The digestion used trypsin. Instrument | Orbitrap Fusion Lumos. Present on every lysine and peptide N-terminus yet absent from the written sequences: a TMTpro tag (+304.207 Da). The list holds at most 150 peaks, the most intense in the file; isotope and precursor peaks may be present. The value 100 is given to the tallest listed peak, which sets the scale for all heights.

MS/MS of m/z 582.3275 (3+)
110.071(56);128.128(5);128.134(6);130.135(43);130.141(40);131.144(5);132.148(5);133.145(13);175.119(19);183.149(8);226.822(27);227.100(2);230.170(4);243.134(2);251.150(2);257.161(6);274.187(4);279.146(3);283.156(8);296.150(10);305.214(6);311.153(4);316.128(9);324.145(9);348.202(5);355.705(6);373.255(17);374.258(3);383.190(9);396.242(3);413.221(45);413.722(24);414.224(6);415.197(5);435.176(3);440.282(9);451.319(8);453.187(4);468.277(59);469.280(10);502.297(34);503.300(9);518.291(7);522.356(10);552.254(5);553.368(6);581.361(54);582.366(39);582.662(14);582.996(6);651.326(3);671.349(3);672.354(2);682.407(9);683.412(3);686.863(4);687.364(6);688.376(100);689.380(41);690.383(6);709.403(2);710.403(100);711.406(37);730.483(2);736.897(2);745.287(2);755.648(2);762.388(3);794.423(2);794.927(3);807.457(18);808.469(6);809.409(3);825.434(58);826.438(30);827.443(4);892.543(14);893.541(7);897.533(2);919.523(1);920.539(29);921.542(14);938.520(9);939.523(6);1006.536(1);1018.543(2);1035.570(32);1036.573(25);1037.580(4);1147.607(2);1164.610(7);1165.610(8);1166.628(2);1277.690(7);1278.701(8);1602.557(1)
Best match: YIEPIHWEVVR (high)
PTMs: only the fixed ones
Formula: C77[13C]7H126N18[15N]2O20
Calculated monoisotopic mass: 1743.9633 Da
Error: -1.5 ppm
Matched intensity: 82%
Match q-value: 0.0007
Neutral mass: 1743.961 Da
Order not shown by the fragments: none
Fragment assignments: y5 at 688.376 | b3 at 710.403 | b1 at 468.277 | y6 at 825.434 | imm H at 110.071 | y6(2+) at 413.221 | reporter at 130.135 | y5 isotope at 689.380 | reporter at 130.141 | b3 isotope at 711.406 | y4 at 502.297 | y8 at 1035.570 | y6 isotope at 826.438 | b5 at 920.539 | y8 isotope at 1036.573 | y6(2+) isotope at 413.722 | y1 at 175.119 | b4 at 807.457 | y3 at 373.255 | b5 isotope at 921.542 | a5 at 892.543 | reporter at 133.145 | b1 isotope at 469.280 | HW-CO internal at 296.150 | a1 at 440.282 | y7 at 938.520 | a3 at 682.407 | WE internal at 316.128 | y4 isotope at 503.300 | HW internal at 324.145 | y10 isotope at 1278.701 | y9 isotope at 1165.610 | a5 isotope at 893.541 | y10 at 1277.690 | y9 at 1164.610 | y8(2+) at 518.291 | a2 at 553.368 | b8(2+) isotope at 687.364 | y6(2+) 2nd isotope at 414.224 | whole tag at 305.214 | reporter at 128.134 | y5 2nd isotope at 690.383 | y7 isotope at 939.523 | y2-NH3 at 257.161 | HWEV internal at 552.254 | WEV internal at 415.197 | reporter at 132.148 | reporter at 128.128 | reporter at 131.144 | PIH internal at 348.202 | y8 2nd isotope at 1037.580 | b8(2+) at 686.863 | HWE internal at 453.187 | y2 at 274.187 | y6 2nd isotope at 827.443 | a3 isotope at 683.412 | y3 isotope at 374.258 | PIHWEV internal at 762.388 | y5-NH3 at 671.349 | HWE-H2O internal at 435.176 | y8-NH3 at 1018.543 | y5-NH3 isotope at 672.354 | IH internal at 251.150 | IE internal at 243.134 | EP internal at 227.100